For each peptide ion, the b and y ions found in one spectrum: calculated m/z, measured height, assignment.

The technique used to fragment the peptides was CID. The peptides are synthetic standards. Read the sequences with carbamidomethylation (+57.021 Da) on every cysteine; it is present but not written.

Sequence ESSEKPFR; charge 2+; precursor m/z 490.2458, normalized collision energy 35
175.119 21 y1
217.082 7 b2
274.171 7 y4++
281.129 3 b5++
304.114 3 b3
322.187 4 y2
329.656 8 b6++
338.692 3 y5++
382.208 48 y6++
403.190 7 b7++
419.240 100 y3
425.725 51 y7++
433.157 28 b4
547.335 41 y4
561.251 13 b5
658.304 6 b6
676.378 14 y5
763.410 14 y6
805.373 15 b7
850.442 4 y7

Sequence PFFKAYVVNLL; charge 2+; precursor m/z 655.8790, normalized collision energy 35
245.186 8 y2
359.229 8 y3
392.197 4 b3
427.234 2 b7++
458.297 6 y4
476.768 4 b8++
520.292 8 b4
533.818 23 y9++
557.366 7 y5
590.332 100 b10++
591.329 24 b5
720.429 2 y6
754.392 17 b6
791.466 2 y7
853.461 23 b7
919.561 3 y8
952.529 36 b8
1066.572 22 b9
1179.656 1 b10

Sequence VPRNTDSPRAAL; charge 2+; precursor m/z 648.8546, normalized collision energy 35
353.230 1 b3
430.277 2 y4
467.272 2 b4
512.270 10 b9++
527.330 6 y5
547.789 3 b10++
550.794 13 y10++
568.320 2 b5
583.307 9 b11++
599.320 6 y11++
614.362 100 y6
683.347 97 b6
729.389 1 y7
770.379 4 b7
830.437 3 y8
944.480 7 y9

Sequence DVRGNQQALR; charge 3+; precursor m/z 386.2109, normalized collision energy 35
175.119 4 y1
215.103 9 b2
244.153 5 y4++
271.638 4 b5++
288.203 21 y2
308.182 5 y5++
335.667 41 b6++
359.240 100 y3
365.204 2 y6++
371.204 5 b3
399.696 32 b7++
428.225 2 b4
435.215 9 b8++
471.765 36 y8++
487.299 30 y4
491.757 2 b9++
542.268 11 b5
615.357 1 y5
670.327 4 b6

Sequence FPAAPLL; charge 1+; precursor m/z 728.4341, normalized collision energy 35
245.186 10 y2
316.166 15 b3
342.239 100 y3
387.203 64 b4
413.276 32 y4
484.255 28 b5
581.366 19 y6
597.340 69 b6

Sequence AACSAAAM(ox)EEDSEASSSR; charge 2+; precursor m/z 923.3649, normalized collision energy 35
262.151 3 y2
303.112 4 b3
349.183 19 y3
390.144 3 b4
436.215 48 y4
461.181 14 b5
507.252 46 y5
532.218 19 b6
603.255 19 b7
636.295 25 y6
723.327 39 y7
728.796 1 y14++
750.291 20 b8
772.312 4 y15++
838.354 46 y8
852.328 43 y16++
879.333 24 b9
887.846 2 y17++
967.396 41 y9
1008.376 22 b10
1096.439 65 y10
1123.403 27 b11
1210.435 14 b12
1243.474 87 y11
1314.511 100 y12
1339.478 26 b13
1385.549 82 y13
1410.515 35 b14
1456.586 15 y14
1497.547 20 b15
1543.618 16 y15
1584.579 5 b16
1671.611 3 b17

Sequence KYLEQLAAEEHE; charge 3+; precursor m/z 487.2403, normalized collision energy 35
148.060 3 y1
272.106 2 y4++
285.119 2 y2
307.624 12 y5++
331.679 8 b5++
343.143 19 y6++
388.221 44 b6++
399.685 9 y7++
405.250 5 b3
414.162 16 y3
423.740 65 b7++
459.258 18 b8++
463.714 4 y8++
523.779 14 b9++
528.236 2 y9++
534.292 5 b4
543.205 33 y4
588.301 3 b10++
614.242 100 y5
656.830 24 b11++
662.351 28 b5
666.309 4 y11++
685.279 43 y6
775.435 30 b6
798.363 5 y7
846.472 10 b7
917.509 2 b8

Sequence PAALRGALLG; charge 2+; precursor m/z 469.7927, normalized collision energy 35
169.097 7 b2
189.123 10 y2
240.134 5 b3
302.207 3 y3
319.193 6 b7++
353.218 2 b4
375.735 49 b8++
430.266 1 y5
432.277 100 b9++
509.319 7 b5
566.341 1 b6
586.367 5 y6
637.378 11 b7
699.451 5 y7
750.462 52 b8
770.488 22 y8
841.525 6 y9

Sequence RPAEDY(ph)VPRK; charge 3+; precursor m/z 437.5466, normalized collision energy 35
147.113 3 y1
200.637 14 y3++
227.624 1 b4++
250.171 10 y4++
254.161 57 b2
303.214 3 y2
325.198 6 b3
371.686 32 y5++
400.267 100 y3
406.652 23 b6++
429.199 17 y6++
454.241 10 b4
456.187 5 b7++
493.721 4 y7++
499.335 10 y4
529.239 82 y8++
569.268 24 b5
577.766 7 y9++
582.763 19 b9++
742.365 4 y5
812.297 24 b6
857.392 5 y6
911.366 7 b7

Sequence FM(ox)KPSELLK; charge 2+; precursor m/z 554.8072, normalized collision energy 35
260.197 5 y2
260.633 1 b4++
295.111 20 b2
373.281 8 y3
407.755 8 y7++
423.206 6 b3
425.212 1 b7++
481.273 22 y8++
520.259 2 b4
589.356 3 y5
686.408 100 y6
736.333 6 b6
814.503 62 y7
849.417 7 b7
961.539 2 y8
962.502 16 b8

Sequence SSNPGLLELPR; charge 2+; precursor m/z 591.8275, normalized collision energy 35
175.119 1 y1
272.172 22 y2
289.114 5 b3
385.256 23 y3
386.167 4 b4
443.188 2 b5
447.774 49 y8++
514.298 28 y4
556.273 19 b6
627.382 40 y5
669.357 13 b7
740.466 6 y6
797.488 7 y7
798.399 14 b8
894.541 100 y8
911.483 17 b9
1008.584 4 y9

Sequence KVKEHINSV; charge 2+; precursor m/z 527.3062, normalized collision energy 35
205.118 10 y2
228.171 17 b2
285.156 2 y5++
319.161 15 y3
356.266 12 b3
368.229 9 b6++
413.725 15 y7++
425.251 65 b7++
432.245 7 y4
463.259 12 y8++
468.767 100 b8++
485.308 12 b4
569.304 33 y5
622.367 32 b5
698.347 15 y6
735.451 75 b6
826.442 46 y7
849.494 12 b7
925.510 39 y8
936.526 3 b8

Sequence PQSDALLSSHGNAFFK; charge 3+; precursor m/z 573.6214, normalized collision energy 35
226.119 9 b2
294.181 4 y2
313.151 2 b3
410.709 13 y7++
428.178 5 b4
441.250 4 y3
454.225 4 y8++
497.741 8 y9++
499.215 3 b5
512.287 3 y4
518.757 5 b10++
547.267 5 b11++
554.283 10 y10++
604.289 4 b12++
610.825 3 y11++
612.299 7 b6
626.330 4 y5
639.807 6 b13++
646.343 14 y12++
683.351 18 y6
703.857 10 y13++
713.341 5 b14++
725.383 4 b7
747.373 100 y14++
786.876 2 b15++
811.402 22 y15++
812.415 6 b8
820.410 8 y7
907.442 5 y8
994.474 9 y9
1107.558 3 y10

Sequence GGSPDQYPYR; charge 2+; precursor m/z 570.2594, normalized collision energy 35
175.119 8 y1
202.082 1 b3
299.135 1 b4
338.182 7 y2
414.162 12 b5
421.196 2 y6++
435.235 89 y3
469.722 65 y7++
513.238 100 y8++
542.221 25 b6
598.298 57 y4
705.284 20 b7
726.357 18 y5
802.337 3 b8
841.384 3 y6
938.437 5 y7
965.400 6 b9